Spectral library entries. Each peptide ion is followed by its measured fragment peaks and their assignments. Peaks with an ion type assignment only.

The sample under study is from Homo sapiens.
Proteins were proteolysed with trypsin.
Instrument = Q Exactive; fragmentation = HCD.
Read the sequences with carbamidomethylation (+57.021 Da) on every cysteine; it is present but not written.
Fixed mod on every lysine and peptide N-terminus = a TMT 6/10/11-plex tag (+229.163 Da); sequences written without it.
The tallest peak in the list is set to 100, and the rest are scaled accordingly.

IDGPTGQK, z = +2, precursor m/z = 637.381
1. 230.170 (Intensität 100.0) (intact tag)
2. 315.260 (Intensität 10.1) (a1)
3. 343.255 (Intensität 11.7) (b1)
4. 376.276 (Intensität 33.7) (y1)
5. 458.282 (Intensität 32.5) (b2)
6. 487.312 (Intensität 3.1) (a3)
7. 504.338 (Intensität 3.3) (y2)
8. 515.302 (Intensität 5.1) (b3)
9. 561.355 (Intensität 5.7) (y3)
10. 628.871 (Intensität 4.0) (parent-NH3²⁺)
11. 759.462 (Intensität 4.9) (y5)
12. 798.465 (Intensität 3.1) (y6-H2O)
13. 816.479 (Intensität 24.0) (y6)
14. 931.506 (Intensität 8.5) (y7)
How sure: very strong, 99%

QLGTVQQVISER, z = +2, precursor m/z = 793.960
1. 101.071 (Intensität 13.3) (imm(Q))
2. 158.093 (Intensität 6.4) (y1-NH3)
3. 175.119 (Intensität 36.0) (y1)
4. 228.134 (Intensität 6.7) (internal VQ)
5. 230.171 (Intensität 100.0) (intact tag)
6. 257.125 (Intensität 8.3) (internal QQ)
7. 330.235 (Intensität 26.4) (a1)
8. 358.226 (Intensität 60.8) (b1)
9. 374.169 (Intensität 8.5) (y3-NH3)
10. 391.196 (Intensität 7.8) (y3)
11. 443.317 (Intensität 5.8) (a2)
12. 471.314 (Intensität 19.2) (b2)
13. 504.278 (Intensität 9.6) (y4)
14. 528.336 (Intensität 11.3) (b3)
15. 603.345 (Intensität 5.9) (y5)
16. 629.383 (Intensität 23.5) (b4)
17. 710.441 (Intensität 5.8) (b5-H2O)
18. 728.453 (Intensität 26.3) (b5)
19. 784.948 (Intensität 9.5) (parent-H2O²⁺)
20. 785.442 (Intensität 19.2) (parent-NH3²⁺)
21. 856.511 (Intensität 20.9) (b6)
22. 859.468 (Intensität 10.9) (y7)
23. 958.530 (Intensität 10.1) (y8)
24. 984.573 (Intensität 22.1) (b7)
25. 1059.580 (Intensität 8.2) (y9)
26. 1083.635 (Intensität 12.2) (b8)
27. 1116.604 (Intensität 35.7) (y10)
28. 1229.696 (Intensität 40.1) (y11)
29. 1412.777 (Intensität 9.6) (b11)
How sure: very strong, 99%